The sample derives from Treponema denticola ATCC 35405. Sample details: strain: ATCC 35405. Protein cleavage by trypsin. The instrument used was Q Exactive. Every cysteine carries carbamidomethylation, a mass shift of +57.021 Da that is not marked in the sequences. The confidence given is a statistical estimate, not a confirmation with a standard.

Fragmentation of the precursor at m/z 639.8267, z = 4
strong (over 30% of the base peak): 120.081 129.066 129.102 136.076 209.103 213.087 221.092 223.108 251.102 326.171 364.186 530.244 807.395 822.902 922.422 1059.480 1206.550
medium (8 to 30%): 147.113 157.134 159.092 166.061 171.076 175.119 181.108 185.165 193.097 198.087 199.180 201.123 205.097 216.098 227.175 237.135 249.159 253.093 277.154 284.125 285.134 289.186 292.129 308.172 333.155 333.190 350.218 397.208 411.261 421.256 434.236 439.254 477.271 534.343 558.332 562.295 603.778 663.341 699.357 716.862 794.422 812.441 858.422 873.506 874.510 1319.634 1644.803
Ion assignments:
* 175.119 = y1+
* 333.190 = y3+
* 434.236 = y4+
* 562.295 = y5+
* 663.341 = y6+
* 807.395 = y8+
* 922.422 = y9+
* 1059.480 = y10+
* 530.244 = y10++
* 1206.550 = y11+
* 603.778 = y11++
* 1319.634 = y12+
* 716.862 = y13++
* 1644.803 = y15+
* 822.902 = y15++
* 858.422 = y16++
* 129.066 = b2+
* 216.098 = b3+
* 198.087 = b3-H2O+
* 181.108 = HA-CO internal
* 199.180 = IL-CO internal
* 209.103 = HA internal
* 213.087 = PD internal
* 223.108 = SY-CO internal
* 227.175 = IL internal
* 237.135 = VH internal
* 249.159 = YI-CO internal
* 251.102 = SY internal
* 253.093 = HN(deam) internal
* 277.154 = YI internal
* 284.125 = APD internal
* 285.134 = FH internal
* 308.172 = VHA internal
* 326.171 = PDL internal
* 350.218 = LVH internal
* 364.186 = SYI internal
* 397.208 = APDL internal
* 421.256 = LVHA internal
* 439.254 = PDLL internal
* 477.271 = SYIL internal
* 120.081 = immonium F
* 136.076 = immonium Y
Matches: {"GASYILVHAPDLLFHN(deam)GSTQTGTR": "99%"}
Mass error: +0.3 ppm
Matched intensity: 79%
Bond coverage: 15 of 23
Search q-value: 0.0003
Order not fixed by the main ion series: G1-A2, Y4-H8, P10-D11, G17-S18, G22-T23